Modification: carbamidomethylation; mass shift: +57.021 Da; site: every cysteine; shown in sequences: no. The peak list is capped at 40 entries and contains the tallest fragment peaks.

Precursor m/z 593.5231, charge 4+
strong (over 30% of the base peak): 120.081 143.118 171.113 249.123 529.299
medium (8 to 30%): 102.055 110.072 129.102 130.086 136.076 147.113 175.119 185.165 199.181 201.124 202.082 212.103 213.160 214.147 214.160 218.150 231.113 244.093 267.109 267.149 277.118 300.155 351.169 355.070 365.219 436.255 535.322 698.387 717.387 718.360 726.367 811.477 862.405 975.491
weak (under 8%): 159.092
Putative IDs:
- AVEFFGDEHM[Oxidation]DEHLYVAFAK [0.90]
Error: +0.3 ppm | Backbone bonds with an ion: 9 of 19 | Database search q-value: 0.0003 | Organism: Homo sapiens | Order not shown by the fragments: A1-V2, F4-H13
Fragment matches:
y1: 147.113
y2: 218.150
y3: 365.219
y4: 436.255
y5: 535.322
y6: 698.387
y7: 811.477
b2: 171.113
b3: 300.155
y1-H2O: 129.102
y1-NH3: 130.086
y2-NH3: 201.124
a2: 143.118
internal EF-CO: 249.123
internal EH: 267.109
internal EF: 277.118
imm(E): 102.055
imm(H): 110.072
imm(F): 120.081
imm(Y): 136.076

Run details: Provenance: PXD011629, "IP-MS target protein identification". Digestion protease: trypsin. Fragmentation: HCD.